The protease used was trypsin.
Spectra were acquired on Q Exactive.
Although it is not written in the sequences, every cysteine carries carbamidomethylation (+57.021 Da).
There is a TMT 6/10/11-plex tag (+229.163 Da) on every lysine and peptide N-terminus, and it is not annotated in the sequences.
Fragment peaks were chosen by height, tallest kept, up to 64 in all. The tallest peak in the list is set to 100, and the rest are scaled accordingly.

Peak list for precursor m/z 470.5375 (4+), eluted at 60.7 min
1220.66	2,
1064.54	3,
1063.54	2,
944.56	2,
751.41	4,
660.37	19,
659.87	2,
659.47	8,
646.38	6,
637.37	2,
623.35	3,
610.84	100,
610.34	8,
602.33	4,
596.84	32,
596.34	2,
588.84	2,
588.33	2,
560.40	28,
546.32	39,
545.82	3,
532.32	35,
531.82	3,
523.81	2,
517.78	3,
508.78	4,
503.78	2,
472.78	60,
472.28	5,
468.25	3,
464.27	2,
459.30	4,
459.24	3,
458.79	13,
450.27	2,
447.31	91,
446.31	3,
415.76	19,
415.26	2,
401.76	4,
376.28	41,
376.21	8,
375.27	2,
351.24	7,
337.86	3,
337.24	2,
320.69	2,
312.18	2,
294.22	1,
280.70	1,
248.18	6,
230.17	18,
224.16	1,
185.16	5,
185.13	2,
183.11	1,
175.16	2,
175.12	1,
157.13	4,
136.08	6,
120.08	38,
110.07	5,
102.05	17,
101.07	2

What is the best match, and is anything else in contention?
KNENFEVIAK (0.99)

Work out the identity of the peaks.
376.28: y1, 447.31: y2, 224.16: y2++, 560.40: y3, 280.70: y3++, 659.47: y4, 294.22: b1++, 351.24: b2++, 415.76: b3++, 944.56: b4, 472.78: b4++, 546.32: b5++, 1220.66: b6, 610.84: b6++, 660.37: b7++, 464.27: b4-NH3++, 602.33: b6-NH3++, 157.13: internal IA-CO, 185.13: internal IA, 102.05: imm E, 120.08: imm F, 230.17: cleaved tag

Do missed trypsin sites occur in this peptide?
No cut occurred after K1, so the count is 1.

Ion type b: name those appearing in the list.
b1, b2, b3, b4, b5, b6 and b7.